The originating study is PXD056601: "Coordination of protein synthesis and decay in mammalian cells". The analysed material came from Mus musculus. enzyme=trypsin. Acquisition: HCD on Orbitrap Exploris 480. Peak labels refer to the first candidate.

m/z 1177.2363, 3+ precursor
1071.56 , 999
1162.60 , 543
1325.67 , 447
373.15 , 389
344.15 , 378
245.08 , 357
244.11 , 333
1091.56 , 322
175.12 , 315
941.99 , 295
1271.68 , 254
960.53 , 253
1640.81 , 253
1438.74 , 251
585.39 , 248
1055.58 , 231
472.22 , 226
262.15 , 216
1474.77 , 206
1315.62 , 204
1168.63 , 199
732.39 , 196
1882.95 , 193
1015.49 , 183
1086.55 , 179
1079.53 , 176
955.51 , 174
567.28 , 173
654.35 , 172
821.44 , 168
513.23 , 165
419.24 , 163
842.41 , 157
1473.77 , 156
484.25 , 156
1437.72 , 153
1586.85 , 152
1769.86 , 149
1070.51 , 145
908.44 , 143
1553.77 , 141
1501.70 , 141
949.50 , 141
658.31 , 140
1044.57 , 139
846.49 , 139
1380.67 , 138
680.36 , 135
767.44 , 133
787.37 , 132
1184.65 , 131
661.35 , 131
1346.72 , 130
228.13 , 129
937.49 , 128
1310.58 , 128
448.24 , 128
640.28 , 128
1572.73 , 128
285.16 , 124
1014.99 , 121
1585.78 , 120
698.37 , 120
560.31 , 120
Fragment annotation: 175.12 [y1], 245.08 [b2], 344.15 [b3], 419.24 [y3], 658.31 [b6], 821.44 [y7], 949.50 [y8], 1014.99 [y17++], 1015.49 [y17++ 13C], 1070.51 [y18-NH3++], 1086.55 [y9], 1315.62 [y11], 1572.73 [y13]
Suggested sequence: EDVLNSLNNNFLQTLNQAWNDHQTAMVMIR
Assignment confidence: 90%
Error: -0.2 ppm
Matched intensity: 20%
Bonds covered: 11 of 29
Observed mass: 3528.687 Da
Likely interfering peptide: GWEVLESDLYAMNFNPIISR, charge 2, m/z 1177.57; its peaks: 244.11 [b2], 262.15 [y2], 373.15 [b3], 472.22 [b4], 846.49 [y7], 960.53 [y8], 1091.56 [y9], 1162.60 [y10], 1325.67 [y11], 1553.77 [y13], 1640.81 [y14], 1769.86 [y15]